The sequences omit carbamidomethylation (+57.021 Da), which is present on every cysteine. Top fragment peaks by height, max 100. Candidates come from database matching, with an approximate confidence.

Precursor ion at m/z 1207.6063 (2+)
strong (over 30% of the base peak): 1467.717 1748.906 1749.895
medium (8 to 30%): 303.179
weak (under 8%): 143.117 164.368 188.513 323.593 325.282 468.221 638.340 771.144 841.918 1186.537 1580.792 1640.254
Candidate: AVFGAGYPAIPALTVEEFYDQR [about even]
Peak identities:
* 303.179 = y2 +QR
* 1186.537 = y9
* 1467.717 = y12 +PAL
* 1580.792 = y13 +I
* 1748.906 = y15 +PA
* 143.117 = a2
* 1749.895 = y15 M+1

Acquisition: The study's record names Spodoptera frugiperda and Trichoplusia ni. Recorded for this sample: strain: High Five; material: cells; extract: tryptic peptides, high pH reversed-phase prefractionated; method: MaxQuant Andromeda peak list, HCD FTMS. The protein sample was treated with trypsin for digestion. These are deconvoluted peaks, so an ion of higher charge, the precursor included, can appear at its 1+ m/z.